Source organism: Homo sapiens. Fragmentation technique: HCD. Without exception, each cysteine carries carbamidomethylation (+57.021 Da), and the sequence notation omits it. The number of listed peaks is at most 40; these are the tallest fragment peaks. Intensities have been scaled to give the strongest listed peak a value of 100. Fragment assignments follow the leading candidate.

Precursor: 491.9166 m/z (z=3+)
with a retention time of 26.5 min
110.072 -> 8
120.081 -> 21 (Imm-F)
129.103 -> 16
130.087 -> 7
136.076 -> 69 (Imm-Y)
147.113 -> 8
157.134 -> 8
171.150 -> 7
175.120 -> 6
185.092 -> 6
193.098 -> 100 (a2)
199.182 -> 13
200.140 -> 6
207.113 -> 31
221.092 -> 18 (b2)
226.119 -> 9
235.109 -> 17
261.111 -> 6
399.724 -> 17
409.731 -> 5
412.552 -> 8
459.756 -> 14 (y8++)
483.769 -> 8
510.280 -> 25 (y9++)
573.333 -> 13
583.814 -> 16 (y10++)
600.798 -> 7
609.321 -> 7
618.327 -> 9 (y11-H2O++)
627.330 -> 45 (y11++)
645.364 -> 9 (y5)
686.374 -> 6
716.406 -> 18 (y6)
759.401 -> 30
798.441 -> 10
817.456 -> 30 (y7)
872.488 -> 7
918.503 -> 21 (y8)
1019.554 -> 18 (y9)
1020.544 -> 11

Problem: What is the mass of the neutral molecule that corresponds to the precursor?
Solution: 1472.728 Da, where the mass equals 3 times (m/z − 1.00728).

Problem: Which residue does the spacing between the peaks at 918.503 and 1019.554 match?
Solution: Gap 101.051: threonine (T), residue mass 101.048.

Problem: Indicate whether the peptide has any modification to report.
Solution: The answer is no.

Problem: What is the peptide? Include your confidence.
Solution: GYSFTTTAEREIV (very likely, 90%)

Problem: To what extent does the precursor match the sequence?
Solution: The m/z should be 491.9122 in theory, so the error is +9.0 ppm.